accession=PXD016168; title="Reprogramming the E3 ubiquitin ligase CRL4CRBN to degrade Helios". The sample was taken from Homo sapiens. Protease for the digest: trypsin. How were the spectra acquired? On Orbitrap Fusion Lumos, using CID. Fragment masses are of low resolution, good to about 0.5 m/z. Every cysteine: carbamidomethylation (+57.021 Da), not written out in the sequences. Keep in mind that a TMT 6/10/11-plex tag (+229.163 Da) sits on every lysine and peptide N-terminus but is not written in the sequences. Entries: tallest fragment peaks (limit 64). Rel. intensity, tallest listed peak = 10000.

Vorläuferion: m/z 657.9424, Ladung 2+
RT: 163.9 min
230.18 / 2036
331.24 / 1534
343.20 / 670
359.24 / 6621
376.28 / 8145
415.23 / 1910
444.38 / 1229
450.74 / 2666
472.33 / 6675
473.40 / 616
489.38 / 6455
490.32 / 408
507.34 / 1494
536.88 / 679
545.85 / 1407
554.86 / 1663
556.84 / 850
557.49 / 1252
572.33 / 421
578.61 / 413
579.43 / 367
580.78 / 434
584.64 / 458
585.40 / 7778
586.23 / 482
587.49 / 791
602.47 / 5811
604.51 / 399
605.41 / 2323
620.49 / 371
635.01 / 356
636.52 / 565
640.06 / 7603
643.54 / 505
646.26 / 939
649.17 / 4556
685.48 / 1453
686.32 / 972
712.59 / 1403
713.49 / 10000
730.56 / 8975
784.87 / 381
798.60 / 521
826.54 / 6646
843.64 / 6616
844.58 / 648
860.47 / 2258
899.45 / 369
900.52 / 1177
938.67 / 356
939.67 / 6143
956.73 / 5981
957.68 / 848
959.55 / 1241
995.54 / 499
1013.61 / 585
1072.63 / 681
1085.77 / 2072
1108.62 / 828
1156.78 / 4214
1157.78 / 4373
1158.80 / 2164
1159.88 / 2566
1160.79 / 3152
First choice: ELIQLIK, doubtful or EILQIIK, doubtful or EILQLLK, doubtful
Mass alone cannot separate the I and L versions.
Observed mass: 1313.870 Da
Fragment ions (top candidate):
m/z 376.28: y1
m/z 489.38: y2
m/z 602.47: y3
m/z 730.56: y4
m/z 843.64: y5
m/z 956.73: y6
m/z 359.24: b1
m/z 472.33: b2
m/z 585.40: b3
m/z 713.49: b4
m/z 826.54: b5
m/z 939.67: b6
m/z 938.67: y6-H2O
m/z 331.24: a1
m/z 444.38: a2
m/z 557.49: a3
m/z 685.48: a4
m/z 798.60: a5
m/z 649.17: p-H2O 2+
m/z 473.40: b2 isotope
m/z 490.32: y2 isotope
m/z 586.23: b3 isotope
m/z 844.58: y5 isotope
m/z 957.68: y6 isotope